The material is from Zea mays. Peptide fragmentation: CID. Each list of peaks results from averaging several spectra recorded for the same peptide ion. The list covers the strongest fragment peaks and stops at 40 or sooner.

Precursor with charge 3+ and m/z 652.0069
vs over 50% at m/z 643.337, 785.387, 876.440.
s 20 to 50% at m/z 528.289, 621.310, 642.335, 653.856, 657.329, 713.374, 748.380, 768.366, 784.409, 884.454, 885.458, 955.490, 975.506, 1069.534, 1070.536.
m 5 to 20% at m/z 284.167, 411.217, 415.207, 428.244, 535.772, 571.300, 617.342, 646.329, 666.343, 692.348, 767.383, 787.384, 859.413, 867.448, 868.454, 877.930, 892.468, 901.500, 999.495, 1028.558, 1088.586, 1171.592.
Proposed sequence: AKEELAAATNAVQELMHK [very high, 99%]
PTMs: none | Share of listed intensity explained: 62% | Residues whose order the peaks leave open: A1-K2, E3-L5, H17-K18
Fragment ions: 284.167 -> y2, 415.207 -> y3, 528.289 -> y4, 535.772 -> b11^2, 571.300 -> b5, 621.310 -> y11^2, 642.335 -> b6, 646.329 -> p-NH3^3, 657.329 -> y5, 692.348 -> y13^2, 713.374 -> b7, 767.383 -> b8-NH3, 768.366 -> y6-NH3, 784.409 -> b8, 785.387 -> y6, 867.448 -> b9-H2O, 877.930 -> y16^2, 884.454 -> y7, 885.458 -> b9, 955.490 -> y8, 999.495 -> b10, 1069.534 -> y9, 1070.536 -> b11